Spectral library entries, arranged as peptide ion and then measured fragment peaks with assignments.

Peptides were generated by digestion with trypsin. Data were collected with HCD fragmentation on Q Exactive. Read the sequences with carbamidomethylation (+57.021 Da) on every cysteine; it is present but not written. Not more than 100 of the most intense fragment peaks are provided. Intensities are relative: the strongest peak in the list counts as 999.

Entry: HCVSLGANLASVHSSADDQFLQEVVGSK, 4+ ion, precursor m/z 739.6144
205.100 ... 78; 213.088 ... 58; 215.103 ... 47; 216.098 ... 51 internal-DQ-CO
216.134 ... 92 y2-H2O; 217.082 ... 43; 218.149 ... 45; 219.080 ... 41
223.106 ... 55; 227.103 ... 54; 227.176 ... 175; 228.135 ... 208 internal-NL
229.118 ... 80 internal-EV; 230.114 ... 76 internal-QE-CO; 230.150 ... 66; 233.095 ... 94
233.165 ... 224 internal-FL-CO; 234.145 ... 196 y2; 237.135 ... 55 internal-VH; 240.098 ... 51 internal-QE-H2O
240.134 ... 57 internal-SLG-H2O; 242.150 ... 241 internal-LQ; 243.109 ... 166 internal-GAN; 243.135 ... 46
244.093 ... 182 internal-DQ; 244.129 ... 41 internal-VGS; 248.161 ... 92; 253.129 ... 57
254.150 ... 43; 255.145 ... 41; 258.108 ... 281 internal-QE; 258.145 ... 159 internal-SLG
260.107 ... 64 internal-CV; 261.159 ... 48 internal-FL; 267.109 ... 52; 270.146 ... 42
273.157 ... 54 y3-H2O; 281.070 ... 49; 288.146 ... 61; 291.166 ... 999 y3
298.097 ... 719 b2; 298.140 ... 41; 320.124 ... 65; 328.186 ... 41 internal-EVV
329.127 ... 53; 340.150 ... 82; 357.177 ... 84 internal-QEV; 362.204 ... 240
363.677 ... 50; 371.192 ... 155 internal-LQE; 376.219 ... 62; 379.154 ... 93 b3-H2O
390.235 ... 730 y4; 397.166 ... 213 b3; 403.230 ... 51; 466.188 ... 58 b4-H2O
468.256 ... 42; 475.288 ... 164; 476.738 ... 167 b9(2+); 489.305 ... 270 y5
505.815 ... 44; 530.256 ... 50; 532.310 ... 463; 579.274 ... 45 b5-H2O
597.285 ... 85 b5; 618.347 ... 496 y6; 645.394 ... 65; 654.304 ... 192 b6
725.341 ... 169 b7; 728.392 ... 145 y7-H2O; 729.380 ... 331 y7-NH3; 741.280 ... 49
746.403 ... 658 y7; 759.352 ... 54; 759.443 ... 70; 799.325 ... 73
804.448 ... 49; 828.388 ... 45; 839.385 ... 231 b8; 840.382 ... 260
846.467 ... 68; 854.404 ... 53; 859.487 ... 397 y8; 870.362 ... 75
872.072 ... 54; 879.422 ... 161; 887.386 ... 55; 920.429 ... 68
929.392 ... 57; 933.499 ... 257; 975.448 ... 214 b19(2+); 994.889 ... 47
998.409 ... 48; 1006.560 ... 61 y9; 1058.495 ... 347; 1114.104 ... 56
2173.654 ... 68; 2440.898 ... 55; 2596.516 ... 53; 2643.986 ... 60
Match confidence: high, 99%

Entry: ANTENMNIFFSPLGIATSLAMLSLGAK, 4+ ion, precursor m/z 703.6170
197.128 ... 64; 200.139 ... 102 y2-H2O; 201.124 ... 289 y2-NH3; 203.085 ... 94 internal-AM
207.113 ... 89 internal-FS-CO; 211.144 ... 345 internal-PL; 213.087 ... 61 internal-TE-H2O; 216.098 ... 68 internal-NT
217.082 ... 70; 217.136 ... 63 internal-ML-CO; 218.150 ... 190 y2; 224.103 ... 184
228.135 ... 51 internal-NI; 229.295 ... 42; 230.114 ... 98; 231.097 ... 68 internal-TE
235.107 ... 96 internal-FS; 242.114 ... 79; 242.150 ... 92 internal-GIA; 245.132 ... 64 internal-ML
246.091 ... 189 internal-NM; 254.150 ... 89 internal-SLA-H2O; 258.145 ... 208 y3-NH3; 267.149 ... 94 internal-FF-CO
268.166 ... 708 internal-PLG; 269.125 ... 64 b3-H2O; 272.160 ... 77 internal-SLA; 275.171 ... 860 y3
280.166 ... 107 internal-SPL-H2O; 284.198 ... 47 internal-LGI; 285.191 ... 78; 287.135 ... 94 b3
292.165 ... 45; 295.144 ... 182 internal-FF; 298.176 ... 89 internal-SPL; 311.171 ... 74
314.150 ... 72; 325.186 ... 52; 327.203 ... 50; 329.182 ... 92 internal-SLGA
345.141 ... 83 internal-NTE; 353.147 ... 42; 353.254 ... 414; 355.197 ... 411 internal-SPLG
360.134 ... 84 internal-NMN; 379.150 ... 60; 381.251 ... 333 internal-PLGI; 382.179 ... 52 internal-FFS
382.207 ... 48; 388.256 ... 470 y4; 398.167 ... 69 b4-H2O; 416.179 ... 51 b4
423.540 ... 47; 424.258 ... 62; 426.234 ... 54; 440.286 ... 52
445.242 ... 47 internal-FSPL; 450.271 ... 58; 451.440 ... 55; 452.288 ... 65 internal-PLGIA
467.187 ... 51; 468.283 ... 186; 475.289 ... 962 y5; 524.984 ... 50
530.221 ... 101 b5; 537.301 ... 56 y11-H2O(2+); 539.319 ... 85; 557.237 ... 53
573.352 ... 81; 588.372 ... 999 y6; 603.260 ... 51; 615.353 ... 74
617.143 ... 50; 622.355 ... 112; 643.247 ... 71 b6-H2O; 644.235 ... 201 b6-NH3
661.263 ... 194 b6; 719.412 ... 784 y7; 730.278 ... 58; 733.418 ... 80
741.250 ... 108; 758.279 ... 188 b7-NH3; 771.950 ... 199 y16(2+); 775.303 ... 317 b7
790.449 ... 991 y8; 807.453 ... 246; 817.459 ... 71; 853.358 ... 94
854.337 ... 74; 870.378 ... 64 b8-H2O; 871.363 ... 361 b8-NH3; 888.386 ... 407 b8
903.532 ... 184 y9; 904.536 ... 187 y9 isotope; 935.892 ... 59; 990.565 ... 186 y10
1091.617 ... 191 y11; 1162.646 ... 277 y12; 1668.388 ... 61; 1715.909 ... 69
Match confidence: high, 99%